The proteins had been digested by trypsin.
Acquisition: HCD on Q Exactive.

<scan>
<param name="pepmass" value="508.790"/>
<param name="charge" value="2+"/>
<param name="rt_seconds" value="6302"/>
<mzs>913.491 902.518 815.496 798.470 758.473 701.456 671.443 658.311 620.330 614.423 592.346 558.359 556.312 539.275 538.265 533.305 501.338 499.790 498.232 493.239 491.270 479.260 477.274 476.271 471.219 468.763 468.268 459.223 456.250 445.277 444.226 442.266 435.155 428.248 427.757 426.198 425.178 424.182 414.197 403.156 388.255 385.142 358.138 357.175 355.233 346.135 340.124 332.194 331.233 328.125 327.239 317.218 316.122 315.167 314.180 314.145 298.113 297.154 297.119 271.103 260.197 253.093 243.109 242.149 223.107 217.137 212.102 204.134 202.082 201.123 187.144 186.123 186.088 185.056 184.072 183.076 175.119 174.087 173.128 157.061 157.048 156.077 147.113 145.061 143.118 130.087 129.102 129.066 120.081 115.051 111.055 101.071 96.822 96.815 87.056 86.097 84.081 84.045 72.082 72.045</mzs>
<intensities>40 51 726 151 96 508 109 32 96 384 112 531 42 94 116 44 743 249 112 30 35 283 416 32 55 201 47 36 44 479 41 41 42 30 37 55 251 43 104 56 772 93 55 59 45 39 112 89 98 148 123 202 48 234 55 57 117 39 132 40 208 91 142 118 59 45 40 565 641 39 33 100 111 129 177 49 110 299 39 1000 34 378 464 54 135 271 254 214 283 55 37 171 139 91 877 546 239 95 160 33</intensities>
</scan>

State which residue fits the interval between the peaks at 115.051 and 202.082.
Gap: 87.031 | Match: serine (S) | Residue mass: 87.032

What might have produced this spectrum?
(+57.02)-GSNSLIGAIK
Match probability: 85%

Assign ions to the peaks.
y1: 147.11
y2: 260.20
y3: 331.23
y4: 388.26
y5: 501.34
y6: 614.42
y7: 701.46
y8: 815.50
b1: 115.05
b2: 202.08
b3: 316.12
b4: 403.16
y1-H2O: 129.10
y1-NH3: 130.09
y8-NH3: 798.47
b2-H2O: 184.07
b3-H2O: 298.11
b4-H2O: 385.14
b5-H2O: 498.23
a1: 87.06
a2: 174.09
int GA-CO: 101.07
int GA: 129.07
int SL-CO: 173.13
int SL: 201.12
int IGA: 242.15
int NSL-H2O: 297.15
int NSL: 315.17
int LIGA: 355.23
int NSLI: 428.25
K-NH3 immonium: 84.08
L/I immonium: 86.10

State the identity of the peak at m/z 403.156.
For m/z 403.156, the assignment is b4: the first 4 residues (GSNS), charge 1+.

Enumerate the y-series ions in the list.
y1, y2, y3, y4, y5, y6, y7 and y8.

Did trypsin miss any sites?
Zero.

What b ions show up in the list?
b1, b2, b3 and b4.